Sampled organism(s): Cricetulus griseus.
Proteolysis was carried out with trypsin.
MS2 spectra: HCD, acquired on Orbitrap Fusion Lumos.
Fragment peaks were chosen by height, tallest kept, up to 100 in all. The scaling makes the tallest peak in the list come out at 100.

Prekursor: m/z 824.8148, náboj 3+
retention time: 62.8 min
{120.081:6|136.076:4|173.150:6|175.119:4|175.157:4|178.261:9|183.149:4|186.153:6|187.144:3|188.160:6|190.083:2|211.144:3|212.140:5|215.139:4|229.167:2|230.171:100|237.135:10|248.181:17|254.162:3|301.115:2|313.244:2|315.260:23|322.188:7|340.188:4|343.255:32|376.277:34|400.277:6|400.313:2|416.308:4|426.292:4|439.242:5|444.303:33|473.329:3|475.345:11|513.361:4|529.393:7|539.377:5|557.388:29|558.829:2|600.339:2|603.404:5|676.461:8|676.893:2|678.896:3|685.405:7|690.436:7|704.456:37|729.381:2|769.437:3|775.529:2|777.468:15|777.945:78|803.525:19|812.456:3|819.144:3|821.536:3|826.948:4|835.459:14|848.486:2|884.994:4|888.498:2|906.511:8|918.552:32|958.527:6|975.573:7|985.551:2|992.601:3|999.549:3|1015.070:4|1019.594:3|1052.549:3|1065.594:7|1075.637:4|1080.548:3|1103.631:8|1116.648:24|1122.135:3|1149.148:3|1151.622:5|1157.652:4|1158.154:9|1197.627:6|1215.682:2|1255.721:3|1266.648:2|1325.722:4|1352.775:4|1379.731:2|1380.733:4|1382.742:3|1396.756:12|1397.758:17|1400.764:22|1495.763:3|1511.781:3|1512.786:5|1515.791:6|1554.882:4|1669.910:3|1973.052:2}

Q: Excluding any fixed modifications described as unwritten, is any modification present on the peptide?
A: Modified: yes (a TMT 6/10/11-plex tag on the N-terminus, deamidation on N6 and a TMT 6/10/11-plex tag on K18).

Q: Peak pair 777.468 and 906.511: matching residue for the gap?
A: The observed gap, 129.043, agrees with the residue mass of glutamate (E), 129.043.

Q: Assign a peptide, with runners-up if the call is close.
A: [TMT6plex]-LTLFVN[Deamidated]GQPRPLESSQVK[TMT6plex]
Assignment confidence: very high, 99%

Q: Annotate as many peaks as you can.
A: 376.28 y1 +K[TMT6plex] | 475.35 y2 +V | 603.40 y3 +Q | 690.44 y4 +S | 777.47 y5 +S | 906.51 y6 +E | 1019.59 y7 +L | 1116.65 y8 +P | 558.83 y8 2+ | 685.41 y10 2+ +PR | 1554.88 y12 +GQ | 777.95 y12 2+ | 1669.91 y13 +N[Deamidated] | 835.46 y13 2+ | 884.99 y14 2+ +V | 958.53 y15 2+ +F | 1015.07 y16 2+ +L | 1065.59 y17 2+ +T | 343.26 b1 +[TMT6plex]-L | 444.30 b2 +T | 557.39 b3 +L | 704.46 b4 +F | 803.53 b5 +V | 918.55 b6 +N[Deamidated] | 975.57 b7 +G | 1103.63 b8 +Q | 678.90 b10 2+ +PR | 848.49 b13 2+ +PLE | 999.55 b16 2+ +SSQ | 888.50 y6-H2O | 1255.72 y9-NH3 | 1352.78 y10-NH3 | 676.89 y10-NH3 2+ | 769.44 y12-NH3 2+ | 826.95 y13-NH3 2+ | 426.29 b2-H2O | 539.38 b3-H2O | 315.26 a1 | 416.31 a2 | 529.39 a3 | 676.46 a4 | 775.53 a5 | 1075.64 a8 | 819.14 p-NH3 3+ | 183.15 internal PL-CO | 187.14 internal TL-CO | 211.14 internal PL | 215.14 internal TL | 254.16 internal PR | 301.12 internal N[Deamidated]GQ | 340.19 internal PLE | 439.24 internal GQPR | 120.08 Imm-F | 230.17 intact tag

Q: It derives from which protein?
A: Protein TFG isoform X5 (Tfg, A0A3L7HQN6), residues 86 to 103; it is shared, with other genes numbering 1.

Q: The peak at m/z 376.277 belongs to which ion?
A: m/z 376.277 is assigned as y1, that is, the last residue (K), charge 1+.

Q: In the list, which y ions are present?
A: y1, y2, y3, y4, y5, y6, y7, y8, y10, y12, y13, y14, y15, y16 and y17.

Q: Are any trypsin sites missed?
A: No site was missed.